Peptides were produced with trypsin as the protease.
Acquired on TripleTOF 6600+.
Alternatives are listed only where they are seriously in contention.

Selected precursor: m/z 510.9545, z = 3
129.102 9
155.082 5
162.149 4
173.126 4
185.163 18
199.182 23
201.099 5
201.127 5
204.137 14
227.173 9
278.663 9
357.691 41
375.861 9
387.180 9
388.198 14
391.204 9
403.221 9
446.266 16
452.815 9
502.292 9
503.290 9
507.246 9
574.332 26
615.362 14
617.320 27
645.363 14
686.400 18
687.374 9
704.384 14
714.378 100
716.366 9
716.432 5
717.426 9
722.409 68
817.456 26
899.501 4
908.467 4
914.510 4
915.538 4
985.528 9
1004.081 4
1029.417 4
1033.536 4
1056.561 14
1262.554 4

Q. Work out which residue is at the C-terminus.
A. Lysine [K].

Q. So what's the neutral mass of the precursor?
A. The expression (m/z − 1.00728) × 3 evaluates to 1529.842 Da.

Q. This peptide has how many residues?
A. It contains 15 residues.

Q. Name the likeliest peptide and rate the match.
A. {"LITFAASLPNIGEGK": "almost certain"}

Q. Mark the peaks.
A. {"129.102": "y1-H2O", "199.182": "a2", "204.137": "y2", "227.173": "b2", "357.691": "y7++", "503.290": "y5", "617.320": "y6", "686.400": "b7-H2O", "704.384": "b7", "714.378": "y7", "914.510": "y9", "985.528": "y10", "1056.561": "y11"}

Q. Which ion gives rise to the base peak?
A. Peak m/z 714.378 -> y7: the last 7 residues (PNIGEGK), charge 1+.

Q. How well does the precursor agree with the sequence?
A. By calculation the m/z is 510.9557, which means an error of -2.4 ppm.

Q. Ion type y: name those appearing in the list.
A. y2, y5, y6, y7, y9, y10 and y11.

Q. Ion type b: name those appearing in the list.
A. b2 and b7.